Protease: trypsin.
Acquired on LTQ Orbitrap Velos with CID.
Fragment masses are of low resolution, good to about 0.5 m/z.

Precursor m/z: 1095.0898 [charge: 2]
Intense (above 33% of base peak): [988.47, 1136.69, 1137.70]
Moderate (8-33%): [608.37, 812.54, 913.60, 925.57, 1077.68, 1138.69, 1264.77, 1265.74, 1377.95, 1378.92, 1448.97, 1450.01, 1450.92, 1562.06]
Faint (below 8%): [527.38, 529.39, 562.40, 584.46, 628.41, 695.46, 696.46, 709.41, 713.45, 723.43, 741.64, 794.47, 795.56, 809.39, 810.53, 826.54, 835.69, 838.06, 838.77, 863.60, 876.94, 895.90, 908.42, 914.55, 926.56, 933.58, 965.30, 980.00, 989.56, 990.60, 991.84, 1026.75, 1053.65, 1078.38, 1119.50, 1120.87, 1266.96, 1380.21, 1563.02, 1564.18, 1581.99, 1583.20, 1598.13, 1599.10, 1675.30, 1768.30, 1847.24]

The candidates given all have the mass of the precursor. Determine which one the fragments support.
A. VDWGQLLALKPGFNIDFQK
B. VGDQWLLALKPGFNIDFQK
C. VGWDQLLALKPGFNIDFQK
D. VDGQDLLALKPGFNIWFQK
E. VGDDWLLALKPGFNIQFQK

Answer: D, VDGQDLLALKPGFNIWFQK.

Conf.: 99%
Annotated peaks:
ion	m/z
y4	608.37
b6	628.41
a7	713.45
b7-H2O	723.43
b7	741.64
b8-H2O	794.47
b8	812.54
y6	835.69
y14²⁺	838.06
b9	925.57
b9 13C	926.56
y17²⁺	988.47
b10	1053.65
y9	1136.69
y9 13C	1137.70
y10	1264.77
y10 13C	1265.74
y11	1377.95
y12	1448.97
y12 13C	1450.01
y13	1562.06
y13 13C	1563.02
b15	1581.99